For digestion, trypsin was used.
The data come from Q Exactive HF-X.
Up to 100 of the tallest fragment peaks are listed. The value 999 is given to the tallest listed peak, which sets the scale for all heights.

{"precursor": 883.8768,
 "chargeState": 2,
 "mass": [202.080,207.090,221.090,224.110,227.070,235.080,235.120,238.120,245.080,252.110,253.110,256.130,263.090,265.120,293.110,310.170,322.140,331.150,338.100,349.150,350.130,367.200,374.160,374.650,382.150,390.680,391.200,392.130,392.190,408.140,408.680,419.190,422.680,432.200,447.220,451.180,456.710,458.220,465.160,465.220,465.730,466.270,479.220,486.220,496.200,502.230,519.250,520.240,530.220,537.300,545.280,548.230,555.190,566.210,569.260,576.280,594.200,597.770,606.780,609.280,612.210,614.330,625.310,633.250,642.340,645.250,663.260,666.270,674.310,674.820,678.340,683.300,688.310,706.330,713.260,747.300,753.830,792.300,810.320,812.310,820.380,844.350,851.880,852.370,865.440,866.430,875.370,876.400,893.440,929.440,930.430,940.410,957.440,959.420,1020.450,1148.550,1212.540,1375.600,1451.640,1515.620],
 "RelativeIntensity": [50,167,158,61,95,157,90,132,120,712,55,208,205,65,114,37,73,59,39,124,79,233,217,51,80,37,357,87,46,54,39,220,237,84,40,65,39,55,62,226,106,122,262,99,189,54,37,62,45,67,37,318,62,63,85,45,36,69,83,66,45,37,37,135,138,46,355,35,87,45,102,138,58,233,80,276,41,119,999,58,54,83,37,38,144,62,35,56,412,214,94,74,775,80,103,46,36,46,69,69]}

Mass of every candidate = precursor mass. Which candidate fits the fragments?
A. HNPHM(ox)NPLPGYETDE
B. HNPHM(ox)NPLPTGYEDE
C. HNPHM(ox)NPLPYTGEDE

Candidate B. The b and y ion matches total 13 for A, 20 for B and 17 for C.

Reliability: confident
Ion assignments: 810.320 -> y7 | 957.440 -> b8 | 252.110 -> b2 | 893.440 -> b8-CH4SO | 663.260 -> internal PTGYED | 548.230 -> internal PTGYE | 747.300 -> b6 | 479.220 -> b8²⁺ | 422.680 -> b7²⁺ | 706.330 -> internal PHM(ox)NPL | 419.190 -> internal PTGY | 929.440 -> a8 | 256.130 -> internal PTG | 263.090 -> y2 | 221.090 -> internal GY | 235.080 -> b2-NH3 | 683.300 -> b6-CH4SO | 633.250 -> b5 | 238.120 -> internal PTG-H2O | 245.080 -> y2-H2O | 792.300 -> y7-H2O | 293.110 -> internal YE | 1020.450 -> y9 | 486.220 -> b4 | 235.120 -> internal PH | 392.130 -> y3 | 569.260 -> b10-H2O²⁺ | 606.780 -> b11²⁺ | 844.350 -> b7 | 382.150 -> internal PHM(ox) | 713.260 -> y6 | 940.410 -> b8-NH3 | 322.140 -> internal TGY | 1451.640 -> y13-CH4SO | 1515.620 -> y13 | 597.770 -> b11-H2O²⁺ | 265.120 -> internal YE-CO | 451.180 -> internal TGYE | 465.160 -> internal GYED | 555.190 -> y4 | 224.110 -> a2 | 331.150 -> b3-H2O | 688.310 -> b12²⁺ | 408.140 -> internal YED | 1148.550 -> b11-CH4SO | 1375.600 -> b12 | 612.210 -> y5 | 851.880 -> prec-CH4SO²⁺ | 1212.540 -> b11 | 594.200 -> y5-H2O | 875.370 -> prec-NH3²⁺